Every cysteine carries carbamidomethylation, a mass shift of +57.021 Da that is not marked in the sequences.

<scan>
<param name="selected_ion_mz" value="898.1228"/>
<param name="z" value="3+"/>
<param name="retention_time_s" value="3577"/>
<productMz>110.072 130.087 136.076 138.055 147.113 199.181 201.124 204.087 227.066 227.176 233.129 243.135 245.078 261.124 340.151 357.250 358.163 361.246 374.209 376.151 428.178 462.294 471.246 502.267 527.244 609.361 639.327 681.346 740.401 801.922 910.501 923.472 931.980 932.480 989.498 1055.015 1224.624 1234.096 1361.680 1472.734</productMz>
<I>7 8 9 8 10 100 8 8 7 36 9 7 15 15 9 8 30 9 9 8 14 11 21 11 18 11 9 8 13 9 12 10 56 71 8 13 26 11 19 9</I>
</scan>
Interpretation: LIEDLMDPYLQHGEQGIMFTTLK
Confidence in the match: 99%
Mods: none; Monoisotopic mass: 2691.3288 Da; Explained intensity: 89%; Cleavages seen: 14 of 22
Annotation: a2 (199.18) | y16^2+ isotope (932.48) | y16^2+ (931.98) | b2 (227.18) | int(IED) (358.16) | y11 (1224.62) | b4 (471.25) | y12 (1361.68) | int(ED) (245.08) | int(PY) (261.12) | y6 (740.40) | y18^2+ (1055.02) | y8 (910.50) | y4 (462.29) | int(PYLQ) (502.27) | y5 (609.36) | y16-17^2+ (923.47) | y1 (147.11) | int(PY-28) (233.13) | y13-17 (1472.73) | y3 (361.25) | y14^2+ (801.92) | int(PYL) (374.21) | immonium Y (136.08) | int(PYLQH) (639.33) | int(IED-18) (340.15) | y12^2+ (681.35) | int(DPY) (376.15) | y1-17 (130.09) | y17^2+ (989.50) | int(ED-18) (227.07) | immonium H (110.07) | int(IE) (243.14)

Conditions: Sampled organism(s): Homo sapiens. Spectra were acquired by HCD fragmentation.